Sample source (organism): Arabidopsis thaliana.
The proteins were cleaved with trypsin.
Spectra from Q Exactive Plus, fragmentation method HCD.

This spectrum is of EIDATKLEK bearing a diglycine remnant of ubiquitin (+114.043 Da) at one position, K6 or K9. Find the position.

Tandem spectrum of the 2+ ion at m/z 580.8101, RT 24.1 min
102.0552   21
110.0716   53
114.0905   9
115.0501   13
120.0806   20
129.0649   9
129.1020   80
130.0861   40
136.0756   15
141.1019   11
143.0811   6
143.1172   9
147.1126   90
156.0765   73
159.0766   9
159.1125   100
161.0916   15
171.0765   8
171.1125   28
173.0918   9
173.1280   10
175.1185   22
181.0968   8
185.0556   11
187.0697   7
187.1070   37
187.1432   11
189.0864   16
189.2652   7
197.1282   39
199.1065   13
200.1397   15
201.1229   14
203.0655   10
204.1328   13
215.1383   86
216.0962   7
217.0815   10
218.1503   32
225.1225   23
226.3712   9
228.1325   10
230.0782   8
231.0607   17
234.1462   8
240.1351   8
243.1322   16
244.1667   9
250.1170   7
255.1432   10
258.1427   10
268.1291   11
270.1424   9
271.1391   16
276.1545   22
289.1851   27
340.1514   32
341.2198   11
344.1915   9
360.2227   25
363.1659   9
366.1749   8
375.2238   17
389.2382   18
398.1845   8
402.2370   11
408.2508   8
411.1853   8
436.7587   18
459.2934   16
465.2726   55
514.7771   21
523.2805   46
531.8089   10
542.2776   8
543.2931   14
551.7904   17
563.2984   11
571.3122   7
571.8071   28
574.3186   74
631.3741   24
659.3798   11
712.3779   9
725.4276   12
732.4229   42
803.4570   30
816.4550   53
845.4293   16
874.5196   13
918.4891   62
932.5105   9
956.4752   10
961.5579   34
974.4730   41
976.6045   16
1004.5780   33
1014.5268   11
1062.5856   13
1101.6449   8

The modified residue is K6: EIDATK(+114.04)LEK. On the basis of y1 at 147.1126, y2 at 276.1545 and y3 at 389.2382, the site that fits is K6, not K9.

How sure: 99%
Matched peaks: {"102.0552": "a1", "129.1020": "y1-H2O", "130.0861": "y1-NH3", "147.1126": "y1", "215.1383": "a2", "225.1225": "b2-H2O", "243.1322": "b2", "258.1427": "y2-H2O", "276.1545": "y2", "340.1514": "b3-H2O", "389.2382": "y3", "402.2370": "y6(2+)", "411.1853": "b4-H2O", "571.8071": "p-H2O(2+)", "631.3741": "y4", "732.4229": "y5", "803.4570": "y6", "918.4891": "y7"}